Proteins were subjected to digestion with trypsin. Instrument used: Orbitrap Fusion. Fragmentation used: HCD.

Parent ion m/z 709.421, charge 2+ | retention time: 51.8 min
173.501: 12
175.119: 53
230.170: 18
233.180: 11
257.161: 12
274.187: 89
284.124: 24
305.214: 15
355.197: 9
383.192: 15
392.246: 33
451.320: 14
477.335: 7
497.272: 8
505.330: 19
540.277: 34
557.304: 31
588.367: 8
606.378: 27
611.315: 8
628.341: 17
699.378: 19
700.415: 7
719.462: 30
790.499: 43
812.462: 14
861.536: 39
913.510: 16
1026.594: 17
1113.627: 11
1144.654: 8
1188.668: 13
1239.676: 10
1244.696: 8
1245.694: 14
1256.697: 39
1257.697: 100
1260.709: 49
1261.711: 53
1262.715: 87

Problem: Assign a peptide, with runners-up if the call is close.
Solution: (+304.21)-SLTLAAPGEVR
Estimated probability: 99%
Lower-ranked matches: none close

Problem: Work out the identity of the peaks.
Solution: {"y1": 175.119, "y2": 274.187, "y5": 557.304, "y6": 628.341, "y7": 699.378, "y8": 812.462, "y9": 913.510, "y10": 1026.594, "b1": 392.246, "b2": 505.330, "b3": 606.378, "b4": 719.462, "b5": 790.499, "b6": 861.536, "b9": 1144.654, "y2-NH3": 257.161, "y5-NH3": 540.277, "y6-NH3": 611.315, "b3-H2O": 588.367, "a2": 477.335, "p-H2O++": 700.415, "int(PGE)": 284.124, "int(PGEV)": 383.192, "cleaved tag": 305.214}

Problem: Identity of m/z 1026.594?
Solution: Peak m/z 1026.594 -> y10: the last 10 residues (LTLAAPGEVR), charge 1+.

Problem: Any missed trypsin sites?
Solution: Zero missed sites.

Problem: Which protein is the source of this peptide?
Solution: Potassium voltage-gated channel subfamily A member 6 (Kcna6, P17659), residues 6 to 16.

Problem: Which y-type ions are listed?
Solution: y1, y2, y5, y6, y7, y8, y9 and y10.